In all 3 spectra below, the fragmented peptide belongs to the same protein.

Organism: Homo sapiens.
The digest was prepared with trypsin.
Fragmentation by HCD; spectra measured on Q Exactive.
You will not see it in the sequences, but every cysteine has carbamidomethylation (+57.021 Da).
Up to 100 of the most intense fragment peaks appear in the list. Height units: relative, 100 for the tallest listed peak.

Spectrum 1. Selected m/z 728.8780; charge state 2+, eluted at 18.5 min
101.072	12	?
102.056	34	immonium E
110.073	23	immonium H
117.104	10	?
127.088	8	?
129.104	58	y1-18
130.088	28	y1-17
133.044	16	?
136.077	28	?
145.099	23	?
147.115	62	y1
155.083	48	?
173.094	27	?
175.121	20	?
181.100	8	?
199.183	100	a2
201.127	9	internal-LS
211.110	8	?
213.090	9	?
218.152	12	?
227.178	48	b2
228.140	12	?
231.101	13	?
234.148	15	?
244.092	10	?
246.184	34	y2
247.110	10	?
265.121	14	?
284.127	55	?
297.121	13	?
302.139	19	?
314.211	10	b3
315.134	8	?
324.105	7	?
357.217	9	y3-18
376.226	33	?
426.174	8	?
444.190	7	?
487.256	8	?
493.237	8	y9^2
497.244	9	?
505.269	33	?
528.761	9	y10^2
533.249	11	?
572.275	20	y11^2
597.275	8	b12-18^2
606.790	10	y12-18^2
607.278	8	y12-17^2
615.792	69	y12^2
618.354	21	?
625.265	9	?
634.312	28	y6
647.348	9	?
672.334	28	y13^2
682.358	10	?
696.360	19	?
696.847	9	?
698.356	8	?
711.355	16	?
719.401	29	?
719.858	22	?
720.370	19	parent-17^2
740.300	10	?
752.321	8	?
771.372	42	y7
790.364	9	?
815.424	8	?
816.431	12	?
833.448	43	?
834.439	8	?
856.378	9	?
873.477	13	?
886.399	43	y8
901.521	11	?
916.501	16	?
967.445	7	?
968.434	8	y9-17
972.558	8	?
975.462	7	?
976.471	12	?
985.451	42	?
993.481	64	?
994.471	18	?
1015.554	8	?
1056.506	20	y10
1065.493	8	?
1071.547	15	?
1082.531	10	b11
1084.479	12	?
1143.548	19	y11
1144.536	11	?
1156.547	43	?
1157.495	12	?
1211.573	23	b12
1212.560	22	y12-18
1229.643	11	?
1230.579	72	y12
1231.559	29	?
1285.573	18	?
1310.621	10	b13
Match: LLSSAVDHGSDEVK
Estimated probability: 0.99

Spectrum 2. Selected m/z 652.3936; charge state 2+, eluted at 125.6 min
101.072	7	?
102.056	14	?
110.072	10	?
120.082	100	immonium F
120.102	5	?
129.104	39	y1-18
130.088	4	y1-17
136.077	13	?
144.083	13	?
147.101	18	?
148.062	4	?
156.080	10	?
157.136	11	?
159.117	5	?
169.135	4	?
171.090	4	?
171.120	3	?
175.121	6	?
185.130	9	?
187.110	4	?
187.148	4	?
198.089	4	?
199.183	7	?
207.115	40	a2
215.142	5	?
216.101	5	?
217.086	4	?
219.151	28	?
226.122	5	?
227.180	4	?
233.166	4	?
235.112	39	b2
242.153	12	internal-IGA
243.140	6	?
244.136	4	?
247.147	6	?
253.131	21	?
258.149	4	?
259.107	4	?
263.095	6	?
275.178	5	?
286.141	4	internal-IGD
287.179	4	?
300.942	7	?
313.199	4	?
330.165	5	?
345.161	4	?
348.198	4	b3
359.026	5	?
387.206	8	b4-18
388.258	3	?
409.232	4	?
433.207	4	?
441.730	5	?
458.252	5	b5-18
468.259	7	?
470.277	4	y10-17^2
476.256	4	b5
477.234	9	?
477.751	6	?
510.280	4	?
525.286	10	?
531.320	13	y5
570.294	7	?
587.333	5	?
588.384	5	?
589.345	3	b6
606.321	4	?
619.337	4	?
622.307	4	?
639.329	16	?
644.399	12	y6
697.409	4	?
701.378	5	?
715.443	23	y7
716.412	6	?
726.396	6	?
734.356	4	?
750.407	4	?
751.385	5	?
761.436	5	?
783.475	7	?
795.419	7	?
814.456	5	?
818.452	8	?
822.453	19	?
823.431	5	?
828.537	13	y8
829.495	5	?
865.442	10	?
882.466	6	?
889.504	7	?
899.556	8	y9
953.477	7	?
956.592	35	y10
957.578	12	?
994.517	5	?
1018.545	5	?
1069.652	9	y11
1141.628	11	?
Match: SFIGAIAIGDLVK
Estimated probability: 0.99

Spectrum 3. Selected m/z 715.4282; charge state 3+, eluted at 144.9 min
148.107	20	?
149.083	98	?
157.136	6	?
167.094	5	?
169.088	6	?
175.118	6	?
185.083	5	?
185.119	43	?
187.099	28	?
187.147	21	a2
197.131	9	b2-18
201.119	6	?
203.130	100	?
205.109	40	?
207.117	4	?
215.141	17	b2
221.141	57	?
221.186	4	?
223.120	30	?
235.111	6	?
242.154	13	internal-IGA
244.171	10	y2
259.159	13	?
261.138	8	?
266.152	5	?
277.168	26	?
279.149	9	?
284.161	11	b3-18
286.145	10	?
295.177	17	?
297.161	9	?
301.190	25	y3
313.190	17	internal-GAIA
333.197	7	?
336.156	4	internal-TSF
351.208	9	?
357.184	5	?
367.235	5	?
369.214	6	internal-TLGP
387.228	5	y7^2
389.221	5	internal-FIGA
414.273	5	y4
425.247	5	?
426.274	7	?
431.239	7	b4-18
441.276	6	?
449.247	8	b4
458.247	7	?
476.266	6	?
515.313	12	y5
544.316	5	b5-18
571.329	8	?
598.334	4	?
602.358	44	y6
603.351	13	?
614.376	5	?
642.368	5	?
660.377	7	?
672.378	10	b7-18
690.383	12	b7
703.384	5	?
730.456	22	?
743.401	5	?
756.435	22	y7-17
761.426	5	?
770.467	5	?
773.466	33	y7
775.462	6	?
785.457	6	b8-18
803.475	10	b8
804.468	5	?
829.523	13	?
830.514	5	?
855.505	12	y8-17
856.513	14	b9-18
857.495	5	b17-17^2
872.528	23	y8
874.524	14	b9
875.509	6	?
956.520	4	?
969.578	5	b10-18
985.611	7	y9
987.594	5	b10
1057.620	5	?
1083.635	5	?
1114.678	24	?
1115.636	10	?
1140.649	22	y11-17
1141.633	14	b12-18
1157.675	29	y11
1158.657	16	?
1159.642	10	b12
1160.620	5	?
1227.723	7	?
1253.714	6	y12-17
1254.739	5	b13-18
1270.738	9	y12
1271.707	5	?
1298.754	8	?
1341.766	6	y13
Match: LTSFIGAIAIGDLVK[Carbamyl]STLGPK
Estimated probability: 0.90

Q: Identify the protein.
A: T-complex protein 1 subunit beta (CCT2, P78371).

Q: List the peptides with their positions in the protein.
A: LTSFIGAIAIGDLVKSTLGPK (26-46), SFIGAIAIGDLVK (28-40), LLSSAVDHGSDEVK (141-154).

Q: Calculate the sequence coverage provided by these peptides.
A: Sequence coverage is 7% (35 of 535 residues).